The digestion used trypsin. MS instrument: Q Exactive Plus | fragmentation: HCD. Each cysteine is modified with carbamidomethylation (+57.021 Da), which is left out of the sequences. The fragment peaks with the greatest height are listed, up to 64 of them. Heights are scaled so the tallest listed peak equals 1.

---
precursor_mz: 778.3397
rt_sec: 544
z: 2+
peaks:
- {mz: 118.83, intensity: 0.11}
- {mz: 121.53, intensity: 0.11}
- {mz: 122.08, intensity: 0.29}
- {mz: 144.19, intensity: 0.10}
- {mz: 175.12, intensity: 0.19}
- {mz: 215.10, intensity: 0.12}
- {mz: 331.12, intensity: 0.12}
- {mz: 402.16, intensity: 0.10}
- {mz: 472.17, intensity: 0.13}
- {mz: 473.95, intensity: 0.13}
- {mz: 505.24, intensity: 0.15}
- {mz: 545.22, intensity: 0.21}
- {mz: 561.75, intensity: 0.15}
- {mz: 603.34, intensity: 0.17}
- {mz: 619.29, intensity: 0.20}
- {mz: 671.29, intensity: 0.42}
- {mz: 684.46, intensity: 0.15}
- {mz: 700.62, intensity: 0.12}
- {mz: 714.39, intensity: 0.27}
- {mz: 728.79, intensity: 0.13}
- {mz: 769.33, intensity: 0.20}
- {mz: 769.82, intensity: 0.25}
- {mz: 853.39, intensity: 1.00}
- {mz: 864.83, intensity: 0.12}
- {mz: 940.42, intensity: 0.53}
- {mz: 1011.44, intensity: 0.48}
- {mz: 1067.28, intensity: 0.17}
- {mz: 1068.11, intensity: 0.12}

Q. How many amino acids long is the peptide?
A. 14 residues.

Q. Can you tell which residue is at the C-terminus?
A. Arginine, R.

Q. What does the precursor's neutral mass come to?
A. M = (m/z − 1.00728) × 2 = 1554.665 Da.

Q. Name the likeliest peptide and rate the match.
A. VDSNEASPHNSNER, 99%

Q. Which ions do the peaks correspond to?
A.
y1	175.12
b2	215.10
int. SNE	331.12
int. SNEA	402.16
y4	505.24
b5	545.22
y10-H2O++	561.75
y12++	671.29
precursor-H2O++	769.33
precursor-NH3++	769.82
y7	853.39
y8	940.42

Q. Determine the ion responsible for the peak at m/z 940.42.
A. m/z 940.42 represents y8, namely the last 8 residues (SPHNSNER), charge 1+.

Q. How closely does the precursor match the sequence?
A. The m/z calculates to 778.3402, so the error is -0.7 ppm.